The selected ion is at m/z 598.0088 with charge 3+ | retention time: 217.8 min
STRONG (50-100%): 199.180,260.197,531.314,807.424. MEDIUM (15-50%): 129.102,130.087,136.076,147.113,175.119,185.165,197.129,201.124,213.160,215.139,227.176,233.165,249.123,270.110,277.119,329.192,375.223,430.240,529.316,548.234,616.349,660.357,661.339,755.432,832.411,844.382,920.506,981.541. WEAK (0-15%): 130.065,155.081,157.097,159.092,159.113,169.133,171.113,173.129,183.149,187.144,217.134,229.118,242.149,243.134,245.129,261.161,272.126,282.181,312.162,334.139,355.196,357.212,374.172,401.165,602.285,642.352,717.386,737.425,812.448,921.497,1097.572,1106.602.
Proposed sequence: LILTSSASVIFEGVDIK
Confidence in the match: 99%
Modified residues: none
Chemical formula: C82H138N18O26
Matched intensity: 59%
Bonds covered: 9 of 16
Source protein: Sterol-4-alpha-carboxylate 3-dehydrogenase, decarboxylating (NSDHL, Q15738)
Location: 140-156
Organism: Homo sapiens
Precursor neutral mass: 1791.005 Da
Order not shown by the fragments: L3-A7, S8-V9, G13-V14
Fragment assignments: 129.102: y1-H2O+; 130.087: y1-NH3+; 147.113: y1+; 157.097: internal GV; 187.144: internal LT-CO; 197.129: internal LT-H2O; 199.180: a2+; 201.124: internal DI-CO; 215.139: internal LT; 227.176: b2+; 229.118: internal DI; 233.165: internal IF-CO; 249.123: internal FE-CO; 260.197: y2+; 261.161: internal IF; 272.126: internal GVD; 277.119: internal FE; 334.139: internal FEG; 357.212: y3-H2O+; 375.223: y3+; 401.165: internal EGVD; 531.314: y5+; 660.357: y6+; 755.432: b8-H2O+; 807.424: y7+; 920.506: y8+; 1106.602: y10+
Probable second peptide in the scan: VLFDPFELDTSVTPGR, 3+, precursor 598.31. Ions: 175.119: y1+; 213.160: b2+; 329.192: y3+; 430.240: y4+; 717.386: y7+; 832.411: y8+

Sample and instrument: The sample was obtained from Homo sapiens. Experimental condition: material: cell line; strain: JHOS4. Protein digestion was performed with trypsin. Peptide fragmentation: HCD.